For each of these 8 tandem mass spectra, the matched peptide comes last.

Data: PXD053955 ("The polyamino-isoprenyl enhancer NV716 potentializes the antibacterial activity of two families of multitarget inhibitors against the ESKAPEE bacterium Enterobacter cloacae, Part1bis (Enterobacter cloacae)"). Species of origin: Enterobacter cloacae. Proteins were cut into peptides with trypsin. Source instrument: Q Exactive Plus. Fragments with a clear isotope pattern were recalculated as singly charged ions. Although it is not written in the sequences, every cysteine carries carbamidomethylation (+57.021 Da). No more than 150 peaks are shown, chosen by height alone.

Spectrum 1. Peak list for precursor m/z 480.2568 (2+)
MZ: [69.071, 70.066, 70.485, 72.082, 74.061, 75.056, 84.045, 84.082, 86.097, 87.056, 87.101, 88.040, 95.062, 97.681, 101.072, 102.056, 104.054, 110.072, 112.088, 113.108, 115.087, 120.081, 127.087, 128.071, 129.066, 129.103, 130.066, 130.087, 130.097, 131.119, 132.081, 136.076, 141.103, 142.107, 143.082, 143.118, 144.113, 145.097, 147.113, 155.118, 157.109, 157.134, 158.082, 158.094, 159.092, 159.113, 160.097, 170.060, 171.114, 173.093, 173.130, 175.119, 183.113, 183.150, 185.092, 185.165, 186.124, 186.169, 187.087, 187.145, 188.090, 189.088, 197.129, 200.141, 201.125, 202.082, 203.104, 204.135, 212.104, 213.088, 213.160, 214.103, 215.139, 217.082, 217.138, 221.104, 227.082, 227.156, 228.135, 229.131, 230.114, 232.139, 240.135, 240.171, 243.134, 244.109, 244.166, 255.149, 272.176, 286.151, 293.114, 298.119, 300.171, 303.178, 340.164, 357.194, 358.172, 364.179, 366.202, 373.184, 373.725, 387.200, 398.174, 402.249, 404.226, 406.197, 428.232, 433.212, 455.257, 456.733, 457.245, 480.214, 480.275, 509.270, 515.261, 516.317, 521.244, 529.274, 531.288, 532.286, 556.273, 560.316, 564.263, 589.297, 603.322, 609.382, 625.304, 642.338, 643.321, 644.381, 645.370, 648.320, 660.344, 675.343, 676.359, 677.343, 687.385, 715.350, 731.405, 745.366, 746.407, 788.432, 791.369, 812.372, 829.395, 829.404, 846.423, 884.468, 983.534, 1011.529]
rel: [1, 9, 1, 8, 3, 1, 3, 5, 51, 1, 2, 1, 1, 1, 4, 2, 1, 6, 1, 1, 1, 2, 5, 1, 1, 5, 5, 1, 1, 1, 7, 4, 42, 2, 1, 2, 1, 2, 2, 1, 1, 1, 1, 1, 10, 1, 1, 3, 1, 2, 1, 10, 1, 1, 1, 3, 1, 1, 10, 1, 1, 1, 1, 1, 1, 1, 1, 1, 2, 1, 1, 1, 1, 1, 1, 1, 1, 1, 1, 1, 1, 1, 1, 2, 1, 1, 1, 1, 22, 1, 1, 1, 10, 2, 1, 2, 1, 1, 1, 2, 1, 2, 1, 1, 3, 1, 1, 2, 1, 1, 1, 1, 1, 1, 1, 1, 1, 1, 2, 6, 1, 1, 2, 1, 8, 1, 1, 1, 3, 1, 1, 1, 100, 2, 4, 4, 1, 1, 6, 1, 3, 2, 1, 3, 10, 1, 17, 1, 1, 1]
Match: LWGAQTQR
Estimated probability: 99%
Runners-up: none in contention
Intensity explained: 56%
Neutral mass: 958.499 Da
Assignments:
* 660.34 = y6
* 86.10 = immonium L/I
* 272.18 = a2
* 846.42 = y7
* 175.12 = y1
* 159.09 = immonium W
* 829.40 = y7-NH3
* 300.17 = b2
* 603.32 = y5
* 532.29 = y4
* 101.07 = immonium Q
* 404.23 = y3
* 84.05 = immonium Q-NH3
* 643.32 = y6-NH3
* 74.06 = immonium T
* 87.10 = immonium L/I iso1
* 357.19 = b3
* 387.20 = y3-NH3
* 303.18 = y2
* 212.10 = internal QT-H2O
* 286.15 = y2-NH3
* 112.09 = immonium R-NH3
* 244.11 = internal WG
* 129.07 = internal GA
* 515.26 = y4-NH3
* 158.09 = y1-NH3
* 642.34 = y6-H2O
* 428.23 = b4
* 340.16 = internal QTQ-H2O
* 230.11 = internal QT
* 358.17 = internal QTQ
* 160.10 = immonium W iso1
* 157.11 = y1-H2O

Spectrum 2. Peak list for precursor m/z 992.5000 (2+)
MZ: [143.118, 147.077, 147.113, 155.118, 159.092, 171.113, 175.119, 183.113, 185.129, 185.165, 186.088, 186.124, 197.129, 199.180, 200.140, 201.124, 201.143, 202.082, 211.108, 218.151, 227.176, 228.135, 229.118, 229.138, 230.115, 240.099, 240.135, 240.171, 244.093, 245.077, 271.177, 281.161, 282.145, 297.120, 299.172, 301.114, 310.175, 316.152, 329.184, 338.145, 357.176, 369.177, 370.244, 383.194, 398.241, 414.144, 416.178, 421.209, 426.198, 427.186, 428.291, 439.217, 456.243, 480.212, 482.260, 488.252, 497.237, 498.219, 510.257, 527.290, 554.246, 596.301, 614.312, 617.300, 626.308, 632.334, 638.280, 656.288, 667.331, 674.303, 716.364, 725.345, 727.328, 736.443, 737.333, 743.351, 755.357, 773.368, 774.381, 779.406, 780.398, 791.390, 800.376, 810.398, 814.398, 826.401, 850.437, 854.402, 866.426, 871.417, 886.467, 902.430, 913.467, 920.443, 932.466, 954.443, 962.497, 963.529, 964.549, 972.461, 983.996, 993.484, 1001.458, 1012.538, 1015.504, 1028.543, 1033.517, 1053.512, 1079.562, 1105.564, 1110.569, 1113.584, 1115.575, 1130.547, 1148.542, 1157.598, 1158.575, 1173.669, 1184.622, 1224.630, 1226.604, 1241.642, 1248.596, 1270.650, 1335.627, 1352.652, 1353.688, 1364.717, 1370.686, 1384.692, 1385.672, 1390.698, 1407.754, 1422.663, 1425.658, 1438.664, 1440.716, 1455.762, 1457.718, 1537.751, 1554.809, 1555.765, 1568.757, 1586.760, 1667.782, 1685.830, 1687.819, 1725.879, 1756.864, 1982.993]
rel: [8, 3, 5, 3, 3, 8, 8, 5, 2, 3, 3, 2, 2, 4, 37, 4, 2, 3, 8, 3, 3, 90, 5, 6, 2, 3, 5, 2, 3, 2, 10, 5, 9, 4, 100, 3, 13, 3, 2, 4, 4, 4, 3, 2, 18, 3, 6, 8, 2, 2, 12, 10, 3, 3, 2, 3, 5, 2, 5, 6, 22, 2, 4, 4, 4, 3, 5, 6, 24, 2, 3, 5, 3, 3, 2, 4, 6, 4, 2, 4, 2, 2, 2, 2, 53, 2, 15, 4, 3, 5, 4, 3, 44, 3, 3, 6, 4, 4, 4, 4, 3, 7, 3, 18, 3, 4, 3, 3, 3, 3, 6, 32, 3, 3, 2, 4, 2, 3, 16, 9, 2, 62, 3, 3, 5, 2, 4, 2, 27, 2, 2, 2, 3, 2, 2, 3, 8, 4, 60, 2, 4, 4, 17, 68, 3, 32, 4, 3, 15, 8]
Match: NLAVESEGATVVFLDEYK
Estimated probability: 99%
Runners-up: none in contention
Intensity explained: 71%
Neutral mass: 1982.985 Da
Assignments:
* 299.17 = b3
* 228.14 = b2
* 1586.76 = y14
* 1241.64 = y11
* 1457.72 = y13
* 814.40 = y6
* 913.47 = y7
* 200.14 = a2
* 1685.83 = y15
* 1113.58 = y9
* 1370.69 = y12
* 667.33 = y5
* 554.25 = y4
* 1012.54 = y8
* 398.24 = b4
* 1568.76 = y14-H2O
* 1184.62 = y10
* 1756.86 = y16
* 310.18 = y2
* 439.22 = y3
* 271.18 = a3
* 282.15 = b3-NH3
* 171.11 = internal AV
* 421.21 = y3-H2O
* 211.11 = b2-NH3
* 143.12 = internal AV-CO
* 229.14 = b2 iso1
* 183.11 = internal TV-H2O
* 871.42 = b9
* 147.11 = y1
* 725.35 = b7-H2O
* 229.12 = internal VE
* 281.16 = b3-H2O
* 510.26 = b5-NH3
* 743.35 = b7
* 201.12 = internal TV
* 614.31 = b6
* 972.46 = b10
* 1053.51 = b11-H2O
* 316.15 = internal VES
* 984.00 = prec-NH3++
* 370.24 = a4
* 800.38 = b8
* 329.18 = internal GATV
* 201.14 = a2 iso1
* 230.12 = internal GAT
* 185.13 = internal LA
* 245.08 = internal DE
* 596.30 = b6-H2O

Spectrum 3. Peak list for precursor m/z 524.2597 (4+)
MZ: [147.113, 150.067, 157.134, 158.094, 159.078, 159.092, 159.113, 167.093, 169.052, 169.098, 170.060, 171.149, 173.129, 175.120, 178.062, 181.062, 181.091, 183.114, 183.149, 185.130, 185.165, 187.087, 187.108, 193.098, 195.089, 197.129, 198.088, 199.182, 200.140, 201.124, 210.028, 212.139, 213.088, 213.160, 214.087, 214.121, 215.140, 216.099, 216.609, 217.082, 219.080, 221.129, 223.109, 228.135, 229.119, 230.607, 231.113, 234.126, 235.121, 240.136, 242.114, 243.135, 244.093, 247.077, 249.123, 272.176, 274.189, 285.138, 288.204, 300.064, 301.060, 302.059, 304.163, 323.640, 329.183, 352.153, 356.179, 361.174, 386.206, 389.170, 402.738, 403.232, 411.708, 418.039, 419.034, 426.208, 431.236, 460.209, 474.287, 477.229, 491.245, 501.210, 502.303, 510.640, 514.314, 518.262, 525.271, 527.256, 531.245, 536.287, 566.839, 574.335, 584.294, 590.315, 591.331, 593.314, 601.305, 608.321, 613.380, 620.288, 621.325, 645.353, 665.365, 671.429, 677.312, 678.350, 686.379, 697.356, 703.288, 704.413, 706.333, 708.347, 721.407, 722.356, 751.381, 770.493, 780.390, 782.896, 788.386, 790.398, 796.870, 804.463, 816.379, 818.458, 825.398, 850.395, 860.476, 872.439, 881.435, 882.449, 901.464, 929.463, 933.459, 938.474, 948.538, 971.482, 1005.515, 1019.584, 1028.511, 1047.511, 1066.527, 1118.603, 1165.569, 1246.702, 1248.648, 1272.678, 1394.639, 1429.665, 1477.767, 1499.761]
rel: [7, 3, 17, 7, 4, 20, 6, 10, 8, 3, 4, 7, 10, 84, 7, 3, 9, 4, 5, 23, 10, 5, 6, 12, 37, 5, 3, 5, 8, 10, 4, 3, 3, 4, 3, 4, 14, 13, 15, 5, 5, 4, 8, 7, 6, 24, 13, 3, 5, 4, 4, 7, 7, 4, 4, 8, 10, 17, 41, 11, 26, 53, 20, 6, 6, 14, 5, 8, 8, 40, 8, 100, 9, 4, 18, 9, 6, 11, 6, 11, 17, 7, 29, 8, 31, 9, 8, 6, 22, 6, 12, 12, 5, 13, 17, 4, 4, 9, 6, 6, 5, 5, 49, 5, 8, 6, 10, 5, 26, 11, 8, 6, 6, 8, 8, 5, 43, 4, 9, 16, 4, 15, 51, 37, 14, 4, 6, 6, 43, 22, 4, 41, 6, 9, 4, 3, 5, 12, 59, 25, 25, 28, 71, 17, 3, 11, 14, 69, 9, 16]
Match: GHGHAAGDIIHFTDYVVER
Estimated probability: 99%
Runners-up: none in contention
Intensity explained: 50%
Neutral mass: 2093.010 Da
Assignments:
* 403.23 = y3
* 175.12 = y1
* 1165.57 = y9
* 1429.67 = b14
* 1028.51 = y8
* 816.38 = b9
* 665.37 = y5
* 780.39 = y6
* 881.44 = y7
* 929.46 = b10
* 389.17 = b4
* 195.09 = b2
* 502.30 = y4
* 703.29 = b8
* 1047.51 = prec++
* 1066.53 = b11
* 230.61 = b5++
* 531.25 = b6
* 304.16 = y2
* 285.14 = internal HF
* 352.15 = b8++
* 231.11 = internal FT-H2O
* 460.21 = b5
* 477.23 = b14+++
* 201.12 = internal DI-CO
* 167.09 = a2
* 788.39 = a9
* 386.21 = y3-NH3
* 361.17 = a4
* 706.33 = b14-H2O++
* 244.09 = internal AGD
* 158.09 = y1-NH3
* 501.21 = internal HFTD
* 229.12 = internal DI
* 217.08 = internal TD
* 356.18 = b11+++
* 221.13 = internal FT-CO
* 901.46 = a10
* 796.87 = b15++
* 249.12 = internal FT

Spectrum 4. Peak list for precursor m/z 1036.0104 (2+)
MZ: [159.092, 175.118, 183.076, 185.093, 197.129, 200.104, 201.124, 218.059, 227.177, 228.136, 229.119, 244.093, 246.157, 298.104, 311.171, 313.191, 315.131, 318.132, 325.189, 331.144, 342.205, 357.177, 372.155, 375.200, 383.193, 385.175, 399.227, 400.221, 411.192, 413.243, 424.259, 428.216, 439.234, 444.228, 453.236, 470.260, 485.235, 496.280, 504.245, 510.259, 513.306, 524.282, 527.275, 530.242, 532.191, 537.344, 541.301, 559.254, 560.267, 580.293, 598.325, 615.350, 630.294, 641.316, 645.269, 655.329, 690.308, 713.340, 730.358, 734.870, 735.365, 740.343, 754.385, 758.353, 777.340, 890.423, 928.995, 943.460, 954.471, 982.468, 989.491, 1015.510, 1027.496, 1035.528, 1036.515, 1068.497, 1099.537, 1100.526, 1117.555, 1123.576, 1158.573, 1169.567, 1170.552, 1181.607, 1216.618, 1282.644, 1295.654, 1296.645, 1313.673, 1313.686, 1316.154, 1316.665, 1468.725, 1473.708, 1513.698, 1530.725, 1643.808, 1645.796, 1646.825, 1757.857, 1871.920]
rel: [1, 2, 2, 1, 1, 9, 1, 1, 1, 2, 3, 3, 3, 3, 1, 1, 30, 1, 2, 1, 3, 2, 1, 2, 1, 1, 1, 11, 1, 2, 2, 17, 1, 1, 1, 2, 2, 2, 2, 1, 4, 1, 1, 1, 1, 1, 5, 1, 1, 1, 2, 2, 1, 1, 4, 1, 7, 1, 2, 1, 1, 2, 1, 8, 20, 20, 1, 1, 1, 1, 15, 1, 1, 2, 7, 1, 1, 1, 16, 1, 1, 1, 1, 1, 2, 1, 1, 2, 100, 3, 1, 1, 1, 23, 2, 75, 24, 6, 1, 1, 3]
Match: AQDILGCPVQVISGEEEAR
Estimated probability: 99%
Runners-up: none in contention
Intensity explained: 87%
Neutral mass: 2070.006 Da
Assignments:
* 1313.67 = y12
* 1530.73 = y14
* 315.13 = b3
* 1643.81 = y15
* 1473.71 = y13
* 890.42 = y8
* 777.34 = y7
* 428.22 = b4
* 1117.56 = y10
* 989.49 = y9
* 400.22 = a4
* 200.10 = b2
* 758.35 = b7
* 690.31 = y6
* 541.30 = b5
* 513.31 = a5
* 1871.92 = y17
* 246.16 = y2
* 244.09 = internal QD
* 229.12 = internal DI
* 342.21 = internal DIL
* 298.10 = b3-NH3
* 175.12 = y1
* 325.19 = internal PVQ
* 598.33 = b6
* 183.08 = b2-NH3
* 504.25 = y4
* 1296.65 = y12-NH3
* 740.34 = b7-H2O
* 470.26 = internal QDIL
* 228.14 = internal VQ
* 1513.70 = y14-NH3
* 424.26 = internal PVQV
* 375.20 = y3
* 1216.62 = y11
* 730.36 = a7
* 357.18 = internal QDI
* 331.14 = internal LGC
* 399.23 = internal DILG
* 411.19 = b4-NH3
* 201.12 = internal IS
* 218.06 = internal GC
* 954.47 = b9
* 1100.53 = y10-NH3
* 1295.65 = y12-H2O
* 444.23 = internal ILGC
* 1027.50 = prec-NH3++
* 1181.61 = b11
* 1099.54 = y10-H2O
* 227.18 = internal IL
* 537.34 = internal PVQVI
* 197.13 = internal PV

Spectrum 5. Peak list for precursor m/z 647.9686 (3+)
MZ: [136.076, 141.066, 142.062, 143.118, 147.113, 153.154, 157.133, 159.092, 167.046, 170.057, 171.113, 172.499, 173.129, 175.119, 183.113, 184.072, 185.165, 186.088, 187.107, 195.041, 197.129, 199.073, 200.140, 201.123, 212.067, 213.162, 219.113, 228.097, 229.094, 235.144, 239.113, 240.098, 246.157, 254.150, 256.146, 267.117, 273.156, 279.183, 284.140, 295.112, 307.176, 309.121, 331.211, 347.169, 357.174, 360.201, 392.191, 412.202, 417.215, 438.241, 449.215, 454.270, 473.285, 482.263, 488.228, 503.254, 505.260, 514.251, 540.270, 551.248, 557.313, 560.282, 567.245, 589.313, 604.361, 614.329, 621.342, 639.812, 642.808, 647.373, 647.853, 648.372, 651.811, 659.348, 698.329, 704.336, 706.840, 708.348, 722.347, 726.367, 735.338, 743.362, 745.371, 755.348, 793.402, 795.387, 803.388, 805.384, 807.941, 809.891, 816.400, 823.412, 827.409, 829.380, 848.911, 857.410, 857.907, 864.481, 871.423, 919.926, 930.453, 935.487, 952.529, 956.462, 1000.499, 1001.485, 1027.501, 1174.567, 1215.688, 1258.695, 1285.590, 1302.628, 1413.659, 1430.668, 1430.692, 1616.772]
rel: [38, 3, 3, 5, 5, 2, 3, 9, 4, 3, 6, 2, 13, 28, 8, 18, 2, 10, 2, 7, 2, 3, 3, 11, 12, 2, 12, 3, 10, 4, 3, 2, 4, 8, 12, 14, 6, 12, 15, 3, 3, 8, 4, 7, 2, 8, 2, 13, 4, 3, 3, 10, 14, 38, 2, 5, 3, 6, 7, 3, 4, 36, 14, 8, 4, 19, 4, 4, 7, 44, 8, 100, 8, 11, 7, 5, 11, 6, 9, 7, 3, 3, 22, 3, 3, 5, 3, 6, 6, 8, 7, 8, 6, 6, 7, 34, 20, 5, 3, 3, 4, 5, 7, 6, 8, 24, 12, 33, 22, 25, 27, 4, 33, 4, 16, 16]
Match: NNPWQQFAETHNKGDR
Estimated probability: 99%
Runners-up: none in contention
Intensity explained: 29%
Neutral mass: 1940.884 Da
Assignments:
* 857.41 = y14++
* 1413.66 = y12-NH3
* 1174.57 = y10
* 175.12 = y1
* 1285.59 = y11-NH3
* 857.91 = y14++ iso1
* 1616.77 = y13
* 412.20 = internal PWQ
* 1027.50 = y9
* 212.07 = b2-NH3
* 706.84 = y12-H2O++
* 229.09 = b2
* 159.09 = immonium W
* 309.12 = b3-NH3
* 589.31 = y5
* 651.81 = y11++
* 642.81 = y11-H2O++
* 347.17 = y3
* 726.37 = y6
* 848.91 = y14-NH3++
* 827.41 = y7
* 708.35 = y6-H2O
* 956.46 = y8
* 514.25 = y9++
* 1302.63 = y11
* 1430.67 = y12

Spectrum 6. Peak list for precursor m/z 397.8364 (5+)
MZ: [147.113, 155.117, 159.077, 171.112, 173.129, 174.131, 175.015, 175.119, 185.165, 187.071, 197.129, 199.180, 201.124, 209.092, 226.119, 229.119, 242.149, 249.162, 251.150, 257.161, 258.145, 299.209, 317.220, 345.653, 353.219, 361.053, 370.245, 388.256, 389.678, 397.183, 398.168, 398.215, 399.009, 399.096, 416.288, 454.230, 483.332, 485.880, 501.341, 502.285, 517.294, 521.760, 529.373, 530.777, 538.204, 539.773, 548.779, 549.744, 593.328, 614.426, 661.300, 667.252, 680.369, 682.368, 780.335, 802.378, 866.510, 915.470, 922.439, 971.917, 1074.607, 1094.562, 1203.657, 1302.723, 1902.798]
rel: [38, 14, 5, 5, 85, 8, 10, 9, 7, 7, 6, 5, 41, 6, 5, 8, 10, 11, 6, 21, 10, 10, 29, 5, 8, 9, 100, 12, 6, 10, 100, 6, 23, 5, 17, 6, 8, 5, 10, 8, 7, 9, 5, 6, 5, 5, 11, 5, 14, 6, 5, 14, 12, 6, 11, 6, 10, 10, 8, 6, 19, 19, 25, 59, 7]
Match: KGIAISLVEAHDHLLLQK
Estimated probability: 99%
Runners-up: none in contention
Intensity explained: 53%
Neutral mass: 1984.146 Da
Assignments:
* 370.25 = b4
* 173.13 = internal IS-CO
* 1302.72 = y11
* 201.12 = internal IS
* 147.11 = y1
* 1203.66 = y10
* 257.16 = y2-H2O
* 1074.61 = y9
* 593.33 = y10-H2O++
* 388.26 = y3
* 258.15 = y2-NH3
* 242.15 = internal LQ
* 866.51 = y7
* 299.21 = b3
* 501.34 = y4
* 174.13 = internal IS-CO iso1
* 353.22 = b4-NH3
* 229.12 = internal VE
* 502.29 = y8++
* 483.33 = b5
* 251.15 = internal HL
* 614.43 = y5
* 171.11 = internal GI

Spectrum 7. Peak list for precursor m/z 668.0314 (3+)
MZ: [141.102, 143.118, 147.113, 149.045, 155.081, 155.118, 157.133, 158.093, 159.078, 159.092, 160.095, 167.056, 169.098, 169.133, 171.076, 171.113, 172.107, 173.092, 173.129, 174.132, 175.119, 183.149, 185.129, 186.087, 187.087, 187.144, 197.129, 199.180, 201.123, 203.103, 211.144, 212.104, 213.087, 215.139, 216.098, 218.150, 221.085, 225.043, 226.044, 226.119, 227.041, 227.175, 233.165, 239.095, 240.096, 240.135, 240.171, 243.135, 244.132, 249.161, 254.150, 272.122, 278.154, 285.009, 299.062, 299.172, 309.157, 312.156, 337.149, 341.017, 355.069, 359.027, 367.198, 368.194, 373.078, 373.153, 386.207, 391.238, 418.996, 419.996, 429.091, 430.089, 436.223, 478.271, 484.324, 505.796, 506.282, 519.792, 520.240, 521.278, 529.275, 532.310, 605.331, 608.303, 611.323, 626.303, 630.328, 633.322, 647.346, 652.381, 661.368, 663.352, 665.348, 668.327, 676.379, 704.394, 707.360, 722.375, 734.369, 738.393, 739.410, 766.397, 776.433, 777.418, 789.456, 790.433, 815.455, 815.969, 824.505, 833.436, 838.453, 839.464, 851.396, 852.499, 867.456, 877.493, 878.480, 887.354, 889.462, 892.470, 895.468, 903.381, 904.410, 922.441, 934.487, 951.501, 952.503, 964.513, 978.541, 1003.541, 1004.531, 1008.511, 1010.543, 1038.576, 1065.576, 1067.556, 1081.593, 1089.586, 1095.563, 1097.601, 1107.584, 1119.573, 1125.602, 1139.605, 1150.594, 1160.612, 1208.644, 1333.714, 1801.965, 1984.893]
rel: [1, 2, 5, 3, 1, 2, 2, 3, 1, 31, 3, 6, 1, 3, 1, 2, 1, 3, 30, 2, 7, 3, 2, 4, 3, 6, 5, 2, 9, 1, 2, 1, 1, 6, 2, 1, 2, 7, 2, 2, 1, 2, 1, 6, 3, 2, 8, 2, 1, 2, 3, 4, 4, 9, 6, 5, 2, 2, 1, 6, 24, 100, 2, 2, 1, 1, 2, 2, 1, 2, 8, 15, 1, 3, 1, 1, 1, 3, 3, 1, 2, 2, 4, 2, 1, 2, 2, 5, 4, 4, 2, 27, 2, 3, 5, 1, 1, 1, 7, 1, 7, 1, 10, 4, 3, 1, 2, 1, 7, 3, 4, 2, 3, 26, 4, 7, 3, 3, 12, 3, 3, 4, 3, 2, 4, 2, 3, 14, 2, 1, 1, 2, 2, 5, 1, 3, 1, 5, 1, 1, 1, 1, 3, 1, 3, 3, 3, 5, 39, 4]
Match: TVGDRPLLWSTLGQSLMK
Estimated probability: 99%
Runners-up: none in contention
Intensity explained: 36%
Neutral mass: 2001.072 Da
Assignments:
* 1801.97 = y16
* 159.09 = immonium W
* 173.13 = a2
* 663.35 = y6
* 852.50 = b8
* 964.51 = y9
* 776.43 = y7
* 201.12 = b2
* 739.41 = b7
* 824.51 = a8
* 877.49 = y8
* 147.11 = y1
* 299.17 = internal LGQ
* 1038.58 = b9
* 278.15 = y2
* 892.47 = y16-H2O++
* 160.10 = immonium W iso1
* 1150.59 = y10
* 1208.64 = b11-H2O
* 519.79 = b9++
* 478.27 = y4
* 1125.60 = b10
* 661.37 = b12-H2O++
* 174.13 = a2 iso1
* 815.46 = y14++
* 240.14 = b3-H2O
* 391.24 = y3
* 386.21 = internal LGQS
* 529.28 = b5
* 1107.58 = b10-H2O
* 722.38 = b7-NH3

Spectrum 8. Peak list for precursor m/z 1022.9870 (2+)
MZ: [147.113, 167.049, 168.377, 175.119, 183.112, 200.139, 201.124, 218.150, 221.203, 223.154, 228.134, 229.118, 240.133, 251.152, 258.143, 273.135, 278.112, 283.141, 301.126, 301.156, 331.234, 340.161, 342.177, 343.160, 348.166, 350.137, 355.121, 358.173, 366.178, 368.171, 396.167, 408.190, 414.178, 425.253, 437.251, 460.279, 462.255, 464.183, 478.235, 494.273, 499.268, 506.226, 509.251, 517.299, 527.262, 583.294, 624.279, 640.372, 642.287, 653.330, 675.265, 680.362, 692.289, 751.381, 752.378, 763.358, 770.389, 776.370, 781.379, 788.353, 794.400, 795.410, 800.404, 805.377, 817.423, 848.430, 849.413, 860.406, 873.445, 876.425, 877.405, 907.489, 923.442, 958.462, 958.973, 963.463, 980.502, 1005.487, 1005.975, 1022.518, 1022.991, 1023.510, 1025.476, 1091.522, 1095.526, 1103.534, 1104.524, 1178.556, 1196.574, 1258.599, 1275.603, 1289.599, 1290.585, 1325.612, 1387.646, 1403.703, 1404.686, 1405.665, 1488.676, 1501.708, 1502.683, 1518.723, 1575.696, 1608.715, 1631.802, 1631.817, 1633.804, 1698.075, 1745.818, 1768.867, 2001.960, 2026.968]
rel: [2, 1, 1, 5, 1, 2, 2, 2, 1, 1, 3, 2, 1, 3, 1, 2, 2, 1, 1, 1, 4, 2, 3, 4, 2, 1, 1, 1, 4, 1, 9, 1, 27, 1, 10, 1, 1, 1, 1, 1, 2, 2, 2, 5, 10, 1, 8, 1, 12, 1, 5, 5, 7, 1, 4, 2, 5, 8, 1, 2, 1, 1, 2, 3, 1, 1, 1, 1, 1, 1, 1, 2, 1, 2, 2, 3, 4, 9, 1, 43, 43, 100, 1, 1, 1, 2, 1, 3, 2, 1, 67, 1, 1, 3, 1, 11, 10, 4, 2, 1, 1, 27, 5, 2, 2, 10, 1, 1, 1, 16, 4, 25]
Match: EFHLDKPSQYFTDYVR
Estimated probability: 99%
Runners-up: none in contention
Intensity explained: 47%
Neutral mass: 2043.959 Da
Assignments:
* 1275.60 = y10
* 1022.99 = prec++
* 414.18 = b3
* 1518.72 = y12
* 1768.87 = y14
* 642.29 = b5
* 1403.70 = y11
* 437.25 = y3
* 527.26 = b4
* 396.17 = b3-H2O
* 624.28 = b5-H2O
* 175.12 = y1
* 770.39 = b6
* 752.38 = b6-H2O
* 366.18 = internal HLD
* 1178.56 = y9
* 251.15 = internal HL
* 963.46 = y7
* 509.25 = b4-H2O
* 1608.72 = b13
* 958.46 = y15++
* 229.12 = internal LD
* 499.27 = a4
* 201.12 = internal LD-CO
* 800.40 = y6
* 1631.80 = y13
* 1258.60 = y10-NH3
* 494.27 = internal HLDK
* 1501.71 = y12-NH3
* 653.33 = y5
* 877.41 = b14-H2O++
* 876.43 = y14-NH3++
* 223.15 = internal HL-CO
* 1091.52 = y8
* 849.41 = b7-H2O